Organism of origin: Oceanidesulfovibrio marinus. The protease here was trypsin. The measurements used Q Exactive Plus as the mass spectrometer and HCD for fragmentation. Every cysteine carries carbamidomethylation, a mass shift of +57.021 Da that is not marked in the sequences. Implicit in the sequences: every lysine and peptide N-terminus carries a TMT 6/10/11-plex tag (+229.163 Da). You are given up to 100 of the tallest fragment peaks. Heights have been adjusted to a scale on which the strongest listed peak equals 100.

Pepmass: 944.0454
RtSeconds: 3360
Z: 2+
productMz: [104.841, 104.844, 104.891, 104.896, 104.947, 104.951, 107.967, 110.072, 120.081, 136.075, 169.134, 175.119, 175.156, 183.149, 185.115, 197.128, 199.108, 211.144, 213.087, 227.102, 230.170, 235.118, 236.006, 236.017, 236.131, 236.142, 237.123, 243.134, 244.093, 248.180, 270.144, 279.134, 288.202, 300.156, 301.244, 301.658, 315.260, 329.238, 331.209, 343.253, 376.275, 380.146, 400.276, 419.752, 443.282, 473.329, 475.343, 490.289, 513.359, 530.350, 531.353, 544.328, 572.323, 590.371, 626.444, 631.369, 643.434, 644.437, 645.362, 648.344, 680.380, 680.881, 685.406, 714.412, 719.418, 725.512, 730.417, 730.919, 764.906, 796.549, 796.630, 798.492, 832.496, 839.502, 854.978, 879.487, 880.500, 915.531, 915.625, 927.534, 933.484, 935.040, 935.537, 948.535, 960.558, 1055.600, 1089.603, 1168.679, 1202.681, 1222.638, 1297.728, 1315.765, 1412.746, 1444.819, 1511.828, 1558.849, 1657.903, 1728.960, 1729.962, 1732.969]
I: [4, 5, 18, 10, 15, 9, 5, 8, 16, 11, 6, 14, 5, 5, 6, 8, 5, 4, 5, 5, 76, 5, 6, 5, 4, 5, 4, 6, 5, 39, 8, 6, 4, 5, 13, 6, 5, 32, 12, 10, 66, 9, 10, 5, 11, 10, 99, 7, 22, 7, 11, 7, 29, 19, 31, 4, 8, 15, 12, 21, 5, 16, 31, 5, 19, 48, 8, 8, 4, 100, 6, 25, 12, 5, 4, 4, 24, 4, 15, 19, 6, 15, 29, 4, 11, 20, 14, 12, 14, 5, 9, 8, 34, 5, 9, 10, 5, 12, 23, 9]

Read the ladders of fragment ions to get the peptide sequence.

With m/z 944.0454 and charge 2+, the precursor has a neutral mass of 1886.076 Da.

y ladder, read from the C-terminal end, beginning with water plus a proton (19.018):
y1 376.275: +357.257 = K(+229.16)
y2 475.343: +99.068 = V
y3 590.371: +115.028 = maybe D
y4 719.418: +129.047 = E
y5 832.496: +113.078 = L/I
y6 960.558: +128.062 = Q
y7 1089.603: +129.045 = E
y8 1202.681: +113.078 = L/I
y9 1315.765: +113.084 = L/I
y10 1444.819: +129.054 = E
y11 1558.849: +114.030 = N
Gap from the last y ion to MH+: 328.23 = V with the terminal +229.16

b series, N-terminal end first, starting from the mass of a proton (1.007):
b1 329.238: +328.231 = V with the terminal +229.16
b2 443.282: +114.044 = N
b3 572.323: +129.041 = E
b4 685.406: +113.083 = L/I
b5 798.492: +113.086 = L/I
b6 927.534: +129.042 = E
b7 1055.600: +128.066 = Q
b8 1168.679: +113.079 = L/I
b9 1297.728: +129.049 = E
b10 1412.746: +115.018 = maybe D
b11 1511.828: +99.082 = V
From the last b ion up to MH+ less water: 357.24 = K(+229.16)

Partial sequence: VNELLEQLE{115.018}VK. I and L are not distinguished.

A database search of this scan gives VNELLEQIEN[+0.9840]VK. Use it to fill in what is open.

The gap of 115.018 is N[+0.9840], calculated 115.027.
Whole peptide: calculated 1886.077 Da, measured 1886.076.

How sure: secure, 99%
Fragment annotation: y2 (475.34) | intact tag (230.17) | y1 (376.28) | b10 (1412.75) | b1 (329.24) | b4 (685.41) | b3 (572.32) | precursor-NH3++ (935.54) | b5 (798.49) | b7 (1055.60) | y3 (590.37) | b6 (927.53) | y4 (719.42) | precursor-H2O++ (935.04) | y8 (1202.68) | y7 (1089.60) | a1 (301.24) | y5 (832.50) | b8 (1168.68) | y6 (960.56) | b2 (443.28) | y11 (1558.85) | b11 (1511.83) | b9 (1297.73) | y9 (1315.77) | a3 (544.33) | y10 (1444.82)